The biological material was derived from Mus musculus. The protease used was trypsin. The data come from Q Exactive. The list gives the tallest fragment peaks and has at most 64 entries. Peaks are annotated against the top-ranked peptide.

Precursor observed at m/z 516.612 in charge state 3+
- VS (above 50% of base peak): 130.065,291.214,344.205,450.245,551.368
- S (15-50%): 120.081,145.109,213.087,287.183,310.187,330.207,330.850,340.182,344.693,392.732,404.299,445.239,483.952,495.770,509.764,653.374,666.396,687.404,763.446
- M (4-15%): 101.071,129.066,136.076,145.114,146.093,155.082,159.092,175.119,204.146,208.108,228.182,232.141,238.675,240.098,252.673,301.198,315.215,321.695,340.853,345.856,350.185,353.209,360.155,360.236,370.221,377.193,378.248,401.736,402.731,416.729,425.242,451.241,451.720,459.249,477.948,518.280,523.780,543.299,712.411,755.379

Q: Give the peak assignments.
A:
120.081  immonium F
145.109  whole tag
204.146  a1
213.087  int. PD
232.141  b1
252.673  b2^2
287.183  b3-98^2
291.214  y1
344.205  b4-98^2
360.155  int. PDF
392.732  b5-98^2
404.299  y2
450.245  b6-98^2
483.952  parent-98^3
523.780  b7-98^2
551.368  y3
666.396  y4
687.404  b4-98
763.446  y5

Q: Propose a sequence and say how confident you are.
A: [iTRAQ4plex]-SK[iTRAQ4plex]S[Phospho]NPDFLK[iTRAQ4plex] (95%)